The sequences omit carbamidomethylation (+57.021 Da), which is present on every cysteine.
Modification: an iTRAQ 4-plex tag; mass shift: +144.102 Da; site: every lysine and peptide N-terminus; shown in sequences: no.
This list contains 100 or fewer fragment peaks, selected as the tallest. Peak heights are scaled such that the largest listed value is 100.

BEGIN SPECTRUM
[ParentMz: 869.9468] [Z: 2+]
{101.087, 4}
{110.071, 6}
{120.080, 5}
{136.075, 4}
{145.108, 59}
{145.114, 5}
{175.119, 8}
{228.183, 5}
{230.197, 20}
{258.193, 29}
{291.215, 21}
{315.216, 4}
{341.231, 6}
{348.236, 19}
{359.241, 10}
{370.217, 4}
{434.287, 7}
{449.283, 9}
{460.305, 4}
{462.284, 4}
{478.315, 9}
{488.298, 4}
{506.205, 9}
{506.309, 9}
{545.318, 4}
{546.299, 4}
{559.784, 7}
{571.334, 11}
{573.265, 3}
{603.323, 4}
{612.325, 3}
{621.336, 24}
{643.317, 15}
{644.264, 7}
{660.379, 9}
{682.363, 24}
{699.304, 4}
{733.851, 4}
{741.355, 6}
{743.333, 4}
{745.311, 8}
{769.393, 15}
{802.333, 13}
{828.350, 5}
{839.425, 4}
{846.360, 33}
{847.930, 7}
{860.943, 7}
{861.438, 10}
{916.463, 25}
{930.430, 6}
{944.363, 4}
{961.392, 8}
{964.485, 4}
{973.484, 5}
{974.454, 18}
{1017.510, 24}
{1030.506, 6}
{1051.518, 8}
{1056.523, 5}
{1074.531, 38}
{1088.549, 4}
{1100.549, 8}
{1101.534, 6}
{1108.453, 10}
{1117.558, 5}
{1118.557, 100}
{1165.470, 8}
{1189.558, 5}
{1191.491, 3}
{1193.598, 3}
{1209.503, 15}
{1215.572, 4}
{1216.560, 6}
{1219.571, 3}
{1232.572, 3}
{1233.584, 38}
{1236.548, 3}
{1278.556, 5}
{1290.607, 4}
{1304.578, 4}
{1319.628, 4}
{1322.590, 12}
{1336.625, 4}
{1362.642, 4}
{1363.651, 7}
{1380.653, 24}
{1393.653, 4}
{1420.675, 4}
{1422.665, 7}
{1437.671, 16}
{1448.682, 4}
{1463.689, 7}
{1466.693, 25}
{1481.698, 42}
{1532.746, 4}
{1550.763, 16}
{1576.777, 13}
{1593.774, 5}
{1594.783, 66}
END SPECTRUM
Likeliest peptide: no confident match
Precursor neutral mass: 1737.879 Da

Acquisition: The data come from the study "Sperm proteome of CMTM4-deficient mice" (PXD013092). organism=Mus musculus. Conditions of this sample: material: sperm; itraq mix: Cmtm4 knockout and wild type. The proteins had been digested by trypsin. Spectrometer: Q Exactive.